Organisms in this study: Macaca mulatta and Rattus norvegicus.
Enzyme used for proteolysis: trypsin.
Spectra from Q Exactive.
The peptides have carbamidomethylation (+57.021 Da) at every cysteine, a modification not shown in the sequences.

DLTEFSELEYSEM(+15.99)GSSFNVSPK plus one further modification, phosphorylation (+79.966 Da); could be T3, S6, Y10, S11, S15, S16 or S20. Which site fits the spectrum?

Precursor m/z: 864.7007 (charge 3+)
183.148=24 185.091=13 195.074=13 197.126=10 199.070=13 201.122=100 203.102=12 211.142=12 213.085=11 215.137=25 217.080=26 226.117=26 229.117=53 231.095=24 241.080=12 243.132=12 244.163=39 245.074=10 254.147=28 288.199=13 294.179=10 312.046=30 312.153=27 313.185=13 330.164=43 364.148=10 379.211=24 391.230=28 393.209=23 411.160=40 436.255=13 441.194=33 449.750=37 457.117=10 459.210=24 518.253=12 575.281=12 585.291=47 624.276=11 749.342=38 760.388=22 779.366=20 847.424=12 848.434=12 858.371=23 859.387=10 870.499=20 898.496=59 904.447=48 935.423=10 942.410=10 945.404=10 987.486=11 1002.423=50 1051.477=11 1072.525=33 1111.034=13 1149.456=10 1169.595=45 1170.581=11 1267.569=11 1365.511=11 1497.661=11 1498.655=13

The ions y3 at 411.160 and y5 at 624.276 fit S20 and not S16. The signal assigned to y3 at 411.160, y5 at 624.276 and y7 at 858.371 is compatible with S20 and not with S15. S20 accounts for y3 at 411.160, y7 at 858.371 and y9 at 1002.423, which S11 cannot do. With the modification at S20, the peptide reads DLTEFSELEYSEM(+15.99)GSSFNVS(+79.97)PK.

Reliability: 0.99
Peak identities: {"internal LT-18": 197.13, "internal SE-18": 199.07, "a2": 201.12, "internal TE-28": 203.10, "internal TE-18": 213.09, "internal LT": 215.14, "internal SE": 217.08, "b2": 229.12, "internal TE": 231.10, "internal EL": 243.13, "y2": 244.16, "b3-18": 312.15, "y3-98": 313.19, "b3": 330.16, "internal EFS": 364.15, "y3": 411.16, "b4-18": 441.19, "b4": 459.21, "y5": 624.28, "y7-98": 760.39, "y8-98": 847.42, "y8-98 13C": 848.43, "y7": 858.37, "y9-98": 904.45, "b8": 935.42, "y8": 945.40, "y9": 1002.42, "y10-98": 1051.48, "y10": 1149.46, "y12-98": 1267.57}